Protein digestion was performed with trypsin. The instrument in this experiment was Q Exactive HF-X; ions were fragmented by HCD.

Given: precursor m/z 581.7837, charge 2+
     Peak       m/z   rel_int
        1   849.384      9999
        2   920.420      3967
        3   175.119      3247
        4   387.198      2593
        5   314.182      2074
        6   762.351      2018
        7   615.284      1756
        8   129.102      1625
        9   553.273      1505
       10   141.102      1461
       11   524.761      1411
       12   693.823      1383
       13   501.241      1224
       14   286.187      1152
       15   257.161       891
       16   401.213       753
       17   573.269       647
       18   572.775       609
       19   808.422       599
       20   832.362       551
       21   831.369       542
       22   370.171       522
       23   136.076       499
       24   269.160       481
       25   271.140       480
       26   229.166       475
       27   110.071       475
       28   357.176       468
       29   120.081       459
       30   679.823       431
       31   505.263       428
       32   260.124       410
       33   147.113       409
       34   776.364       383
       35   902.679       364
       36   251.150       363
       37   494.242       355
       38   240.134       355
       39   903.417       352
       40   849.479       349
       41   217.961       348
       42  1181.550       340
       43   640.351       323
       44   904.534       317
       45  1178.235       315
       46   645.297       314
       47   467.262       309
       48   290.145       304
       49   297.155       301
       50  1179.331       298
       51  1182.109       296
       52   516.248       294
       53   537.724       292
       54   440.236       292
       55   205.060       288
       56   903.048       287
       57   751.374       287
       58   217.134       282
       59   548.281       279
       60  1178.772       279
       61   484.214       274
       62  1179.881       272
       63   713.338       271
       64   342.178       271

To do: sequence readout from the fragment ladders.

The precursor ion at m/z 581.7837 carries charge 2+, so its neutral mass is 1161.553 Da.

The y ladder begins at 19.018 (water plus a proton) and is read from the C-terminus:
y1 175.119: +156.101 = R
y2 290.145: +115.026 = D
y3 387.198: +97.053 = P
y4 501.241: +114.043 = N
y5 615.284: +114.043 = N
y6 762.351: +147.067 = F
y7 849.384: +87.033 = S
y8 920.420: +71.036 = A
Spacing between the final y ion and MH+: 242.14 = a gap, perhaps E + L/I, or K + N

b-ion ladder, read starting at the N-terminus, from a single proton (1.007):
b? 314.182: +313.175 = residues not identified by this step
b? 401.213: +87.031 = S
b? 548.281: +147.068 = F
b? 776.364: +228.083 = a gap, perhaps M + P, or N + N
Step from the final b ion to the whole peptide (MH+ - H2O): 368.19 = residues not identified by this step

Sequence with mass gaps: [gap 242.14]ASFNNPDR.

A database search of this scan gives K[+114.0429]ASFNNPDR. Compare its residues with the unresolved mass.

- K[+114.0429]: calculated 242.138, observed 242.14
Calculated mass 1161.553 Da; observed 1161.553 Da.

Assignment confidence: 0.99
Fragment assignments:
120.081 → imm. F
175.119 → y1
286.187 → a2
290.145 → y2
297.155 → b2-NH3
314.182 → b2
370.171 → y3-NH3
387.198 → y3
401.213 → b3
484.214 → y4-NH3
501.241 → y4
548.281 → b4
572.775 → prec-H2O^2
573.269 → prec-NH3^2
615.284 → y5
645.297 → b5-NH3
762.351 → y6
776.364 → b6
831.369 → y7-H2O
832.362 → y7-NH3
849.384 → y7
920.420 → y8